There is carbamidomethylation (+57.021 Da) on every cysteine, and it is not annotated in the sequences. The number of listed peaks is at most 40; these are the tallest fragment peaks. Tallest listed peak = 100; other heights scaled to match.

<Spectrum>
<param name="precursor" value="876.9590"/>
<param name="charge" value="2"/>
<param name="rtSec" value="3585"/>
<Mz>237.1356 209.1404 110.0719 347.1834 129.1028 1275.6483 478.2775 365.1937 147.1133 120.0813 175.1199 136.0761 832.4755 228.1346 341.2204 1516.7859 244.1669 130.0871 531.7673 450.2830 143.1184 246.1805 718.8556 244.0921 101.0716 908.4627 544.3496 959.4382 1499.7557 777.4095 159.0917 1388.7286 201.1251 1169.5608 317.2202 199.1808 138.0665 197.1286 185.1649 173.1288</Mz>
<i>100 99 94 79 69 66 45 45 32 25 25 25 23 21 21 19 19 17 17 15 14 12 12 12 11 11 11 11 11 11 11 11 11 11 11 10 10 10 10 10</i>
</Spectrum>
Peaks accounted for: 147.1133 -> y1, 246.1805 -> y2, 317.2202 -> y3, 544.3496 -> y5, 1275.6483 -> y12, 1388.7286 -> y13, 1516.7859 -> y14, 237.1356 -> b2, 365.1937 -> b3, 478.2775 -> b4, 777.4095 -> b7, 718.8556 -> b13^2, 129.1028 -> y1-H2O, 130.0871 -> y1-NH3, 1499.7557 -> y14-NH3, 347.1834 -> b3-H2O, 531.7673 -> b10-H2O^2, 209.1404 -> a2, 450.2830 -> a4, 228.1346 -> internal-VQ, 244.0921 -> internal-EN, 341.2204 -> internal-VQL, 101.0716 -> immonium Q, 110.0719 -> immonium H
Likeliest peptide: HVQLPMAMTAENLAVK (secure, 99%)
PTMs: none
Error: -1.6 ppm
Share of listed intensity explained: 78%
Source protein: 3-ketoacyl-CoA thiolase, mitochondrial (ACAA2, P42765)
Organism: Homo sapiens

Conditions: Species of origin: Homo sapiens. Conditions of this sample: material: liver tissue; method: LC-MS/MS, Q Exactive HF. MS/MS fragmentation: HCD.